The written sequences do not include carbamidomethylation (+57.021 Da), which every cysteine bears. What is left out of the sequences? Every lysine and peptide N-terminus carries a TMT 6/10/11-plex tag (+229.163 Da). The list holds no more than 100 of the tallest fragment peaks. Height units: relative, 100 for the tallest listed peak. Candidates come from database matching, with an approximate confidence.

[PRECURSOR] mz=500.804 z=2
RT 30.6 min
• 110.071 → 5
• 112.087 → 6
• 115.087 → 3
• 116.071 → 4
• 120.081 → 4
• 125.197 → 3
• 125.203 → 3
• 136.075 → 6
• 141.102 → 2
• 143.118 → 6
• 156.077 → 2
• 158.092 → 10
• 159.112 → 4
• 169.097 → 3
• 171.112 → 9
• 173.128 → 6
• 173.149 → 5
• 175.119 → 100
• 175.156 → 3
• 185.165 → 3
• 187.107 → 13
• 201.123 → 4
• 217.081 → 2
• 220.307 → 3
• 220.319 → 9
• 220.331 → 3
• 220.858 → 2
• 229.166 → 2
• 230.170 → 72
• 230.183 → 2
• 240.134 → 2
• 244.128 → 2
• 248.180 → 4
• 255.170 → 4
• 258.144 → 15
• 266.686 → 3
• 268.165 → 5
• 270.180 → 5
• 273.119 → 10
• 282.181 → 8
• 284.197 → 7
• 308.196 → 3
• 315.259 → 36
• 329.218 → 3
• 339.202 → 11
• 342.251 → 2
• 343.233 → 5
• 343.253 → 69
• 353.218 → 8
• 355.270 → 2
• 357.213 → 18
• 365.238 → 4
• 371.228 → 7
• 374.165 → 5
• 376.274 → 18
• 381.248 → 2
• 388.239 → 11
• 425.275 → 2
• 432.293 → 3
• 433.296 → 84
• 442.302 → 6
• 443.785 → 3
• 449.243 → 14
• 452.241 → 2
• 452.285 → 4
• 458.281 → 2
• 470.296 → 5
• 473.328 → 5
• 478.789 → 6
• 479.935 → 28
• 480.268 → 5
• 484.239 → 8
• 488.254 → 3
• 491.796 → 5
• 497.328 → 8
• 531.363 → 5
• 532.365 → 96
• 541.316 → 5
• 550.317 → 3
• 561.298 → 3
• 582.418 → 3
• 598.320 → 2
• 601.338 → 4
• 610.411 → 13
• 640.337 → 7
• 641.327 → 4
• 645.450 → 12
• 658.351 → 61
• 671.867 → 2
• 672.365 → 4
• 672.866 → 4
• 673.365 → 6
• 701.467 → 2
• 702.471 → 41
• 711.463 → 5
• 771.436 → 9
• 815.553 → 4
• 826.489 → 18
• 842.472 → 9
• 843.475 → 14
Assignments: imm R-NH3 = 112.09; y1-NH3 = 158.09; y1 = 175.12; intact tag = 230.17; y4-NH3++ = 244.13; internal PGL = 268.17; y2-NH3 = 273.12; a1 = 315.26; b1 = 343.25; y3-NH3 = 374.17; internal PGLTD = 484.24; prec-H2O++ = 491.80; b3 = 497.33; y5 = 561.30; a4 = 582.42; b4 = 610.41; y6-H2O = 640.34; y6-NH3 = 641.33; y6 = 658.35; b5 = 711.46; b6 = 826.49
Putative peptide: LPGLTDR - 0.99
Chemical formula: C41[13C]4H78N11[15N]O13
Monoisotopic mass: 999.5916 Da
Explained intensity: 41%
Bond coverage: 6 of 6
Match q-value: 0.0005
Protein's organism: Oceanidesulfovibrio marinus
Residues the ladder does not order: none

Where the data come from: Sample: Oceanidesulfovibrio marinus. Experimental condition: run type: fraction series; strain: CS1; material: cells. The peptides come from proteins digested with trypsin. Acquisition: HCD on Q Exactive Plus.